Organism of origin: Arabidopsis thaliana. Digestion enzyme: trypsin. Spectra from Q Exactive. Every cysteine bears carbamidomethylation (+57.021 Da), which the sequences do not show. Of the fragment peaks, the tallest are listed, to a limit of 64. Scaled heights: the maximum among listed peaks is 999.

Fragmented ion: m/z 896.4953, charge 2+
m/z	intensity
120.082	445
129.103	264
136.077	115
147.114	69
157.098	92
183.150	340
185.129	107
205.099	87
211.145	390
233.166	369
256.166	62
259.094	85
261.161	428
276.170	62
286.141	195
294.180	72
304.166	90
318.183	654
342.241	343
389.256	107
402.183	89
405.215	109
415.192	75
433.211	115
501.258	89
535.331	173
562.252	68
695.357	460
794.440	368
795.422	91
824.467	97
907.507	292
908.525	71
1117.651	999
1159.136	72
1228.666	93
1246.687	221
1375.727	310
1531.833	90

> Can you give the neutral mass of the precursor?
1790.976 Da, i.e. (m/z − 1.00728) × 2.

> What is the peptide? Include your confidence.
IFGVEEPIIVCLQFK
Confidence in the match: near certain, 99%

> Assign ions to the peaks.
imm. F at 120.082, y1-H2O at 129.103, y1 at 147.114, int(GV) at 157.098, int(PI-CO) at 183.150, int(FG) at 205.099, int(PI) at 211.145, a2 at 233.166, int(EE) at 259.094, b2 at 261.161, y2-H2O at 276.170, int(GVE) at 286.141, y2 at 294.180, int(FGV) at 304.166, b3 at 318.183, int(CLQ) at 402.183, y3-NH3 at 405.215, int(FGVE) at 433.211, y4 at 535.331, y5 at 695.357, y7 at 907.507, y9 at 1117.651, y10-H2O at 1228.666, y10 at 1246.687, y11 at 1375.727, y13 at 1531.833

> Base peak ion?
What appears at m/z 1117.651 is y9, namely the last 9 residues (PIIVCLQFK), charge 1+.

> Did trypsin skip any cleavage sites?
Missed sites: 0.

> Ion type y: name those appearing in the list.
y1, y2, y4, y5, y7, y9, y10, y11 and y13.

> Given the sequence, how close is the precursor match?
Error in ppm: +6.7 (calculated m/z 896.4893).